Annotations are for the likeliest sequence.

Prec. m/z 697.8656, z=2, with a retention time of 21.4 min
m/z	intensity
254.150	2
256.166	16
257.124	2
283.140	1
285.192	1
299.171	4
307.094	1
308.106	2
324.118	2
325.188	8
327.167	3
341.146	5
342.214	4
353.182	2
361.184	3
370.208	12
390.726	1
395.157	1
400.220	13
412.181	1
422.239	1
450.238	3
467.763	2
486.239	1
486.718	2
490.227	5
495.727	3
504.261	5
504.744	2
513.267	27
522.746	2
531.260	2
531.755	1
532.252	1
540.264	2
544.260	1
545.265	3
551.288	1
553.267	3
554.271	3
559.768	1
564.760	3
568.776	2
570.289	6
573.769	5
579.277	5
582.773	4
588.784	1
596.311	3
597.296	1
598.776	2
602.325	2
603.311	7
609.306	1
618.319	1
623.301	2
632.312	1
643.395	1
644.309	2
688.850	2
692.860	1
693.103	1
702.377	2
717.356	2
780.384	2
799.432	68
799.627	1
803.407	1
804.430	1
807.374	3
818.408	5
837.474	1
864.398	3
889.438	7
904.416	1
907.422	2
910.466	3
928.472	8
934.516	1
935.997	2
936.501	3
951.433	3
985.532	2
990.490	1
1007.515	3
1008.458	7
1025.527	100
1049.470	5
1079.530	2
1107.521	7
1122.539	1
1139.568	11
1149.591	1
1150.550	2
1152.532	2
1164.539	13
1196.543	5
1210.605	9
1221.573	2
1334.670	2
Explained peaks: y3 +DAR 361.184; y4 +E 490.227; y5 +I 603.311; y6 +V 702.377; y7 +P 799.432; y7²⁺ 400.220; y8 +E 928.472; y9 +P 1025.527; y9²⁺ 513.267; y10 +N 1139.568; y10²⁺ 570.289; y11 +A 1210.605; b3 +ALA 256.166; b4 +N 370.208; b6 +PE 596.311; b11 1149.591; y8-H2O 910.466; y9-H2O 1007.515; y9-H2O²⁺ 504.261; y10-NH3 1122.539; y11-NH3²⁺ 597.296; b4-NH3 353.182; b5-NH3 450.238; b6-NH3 579.277; a4 342.214; int(ANP) 283.140; int(LAN) 299.171; int(NPE) 341.146; int(ANPE) 412.181
Suggested sequence: ALANPEPVIEDAR (confident, 99%)
Modified residues: none; Formula: C60H99N17O21; Explained intensity: 65%; Cleavages seen: 10 of 12; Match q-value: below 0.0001; Protein match: Alkyl hydroperoxide reductase AhpD (ahpD, Q1DC08); Protein's organism: Myxococcus xanthus; Measured neutral mass: 1393.717 Da; Order taken from the database: A1-L2, A12-R13

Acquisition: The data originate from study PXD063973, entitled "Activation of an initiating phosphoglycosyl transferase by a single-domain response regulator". Taxonomy: Myxococcus xanthus DK 1622. The sample: strain: DK1622 background; material: cells. Digestion protease: trypsin. The peptide ions were fragmented by HCD; the mass spectrometer was Orbitrap Exploris 480.